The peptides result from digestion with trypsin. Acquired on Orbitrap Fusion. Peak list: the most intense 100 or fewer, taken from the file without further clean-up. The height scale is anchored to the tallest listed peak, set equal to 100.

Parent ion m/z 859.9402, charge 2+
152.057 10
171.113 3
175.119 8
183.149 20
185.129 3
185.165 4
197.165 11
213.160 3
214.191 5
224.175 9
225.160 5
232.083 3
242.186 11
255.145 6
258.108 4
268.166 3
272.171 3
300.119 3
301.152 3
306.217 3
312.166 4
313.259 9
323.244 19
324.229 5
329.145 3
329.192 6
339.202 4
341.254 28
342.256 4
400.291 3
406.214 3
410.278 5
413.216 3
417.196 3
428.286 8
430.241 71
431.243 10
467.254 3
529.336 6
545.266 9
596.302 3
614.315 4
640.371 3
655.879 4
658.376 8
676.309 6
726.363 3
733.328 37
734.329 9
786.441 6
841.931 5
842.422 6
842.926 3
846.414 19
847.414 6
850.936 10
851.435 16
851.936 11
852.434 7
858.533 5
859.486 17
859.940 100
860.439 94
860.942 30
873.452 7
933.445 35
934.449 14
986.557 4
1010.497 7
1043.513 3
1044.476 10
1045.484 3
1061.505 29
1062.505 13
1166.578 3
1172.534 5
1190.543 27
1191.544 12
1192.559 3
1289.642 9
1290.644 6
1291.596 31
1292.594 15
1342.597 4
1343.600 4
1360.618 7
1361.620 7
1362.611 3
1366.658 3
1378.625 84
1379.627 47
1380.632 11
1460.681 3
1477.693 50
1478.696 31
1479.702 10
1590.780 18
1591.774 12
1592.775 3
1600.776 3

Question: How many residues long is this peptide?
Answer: Its length is 16 residues.

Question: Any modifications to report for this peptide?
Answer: None.

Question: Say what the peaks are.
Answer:
| m/z | ion |
|---|---|
| 175.12 | y1+ |
| 272.17 | y2+ |
| 329.19 | y3+ |
| 430.24 | y4+ |
| 545.27 | y5+ |
| 676.31 | y6+ |
| 733.33 | y7+ |
| 846.41 | y8+ |
| 933.45 | y9+ |
| 1061.51 | y10+ |
| 1190.54 | y11+ |
| 1291.60 | y12+ |
| 1378.63 | y13+ |
| 1477.69 | y14+ |
| 1590.78 | y15+ |
| 242.19 | b2+ |
| 341.25 | b3+ |
| 428.29 | b4+ |
| 529.34 | b5+ |
| 658.38 | b6+ |
| 786.44 | b7+ |
| 986.56 | b9+ |
| 1289.64 | b12+ |
| 255.15 | y2-NH3+ |
| 312.17 | y3-NH3+ |
| 413.22 | y4-NH3+ |
| 1044.48 | y10-NH3+ |
| 1172.53 | y11-H2O+ |
| 1360.62 | y13-H2O+ |
| 224.18 | b2-H2O+ |
| 225.16 | b2-NH3+ |
| 323.24 | b3-H2O+ |
| 324.23 | b3-NH3+ |
| 410.28 | b4-H2O+ |
| 640.37 | b6-H2O+ |
| 214.19 | a2+ |
| 313.26 | a3+ |
| 400.29 | a4+ |
| 850.94 | parent-H2O++ |
| 859.94 | parent++ |
| 171.11 | internal LG |
| 185.17 | internal LV-CO |
| 213.16 | internal LV |
| 258.11 | internal EQ |
| 417.20 | internal VSTE |
| 342.26 | b3+ M+1 |
| 431.24 | y4+ M+1 |
| 734.33 | y7+ M+1 |
| 847.41 | y8+ M+1 |
| 851.44 | parent-H2O++ M+1 |
| 851.94 | parent-H2O++ M+2 |
| 852.43 | parent-H2O++ M+3 |
| 860.44 | parent++ M+1 |
| 860.94 | parent++ M+2 |
| 934.45 | y9+ M+1 |
| 1045.48 | y10-NH3+ M+1 |
| 1062.51 | y10+ M+1 |
| 1191.54 | y11+ M+1 |
| 1290.64 | b12+ M+1 |
| 1292.59 | y12+ M+1 |
| 1361.62 | y13-H2O+ M+1 |
| 1379.63 | y13+ M+1 |
| 1380.63 | y13+ M+2 |
| 1478.70 | y14+ M+1 |
| 1479.70 | y14+ M+2 |
| 1591.77 | y15+ M+1 |
| 1592.78 | y15+ M+2 |

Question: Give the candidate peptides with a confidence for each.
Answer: KLVSTEQSLGMDTGPR [0.99]

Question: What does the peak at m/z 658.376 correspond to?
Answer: Ion: b6+. m/z: 658.376. Corresponds to the first 6 residues (KLVSTE), charge 1+.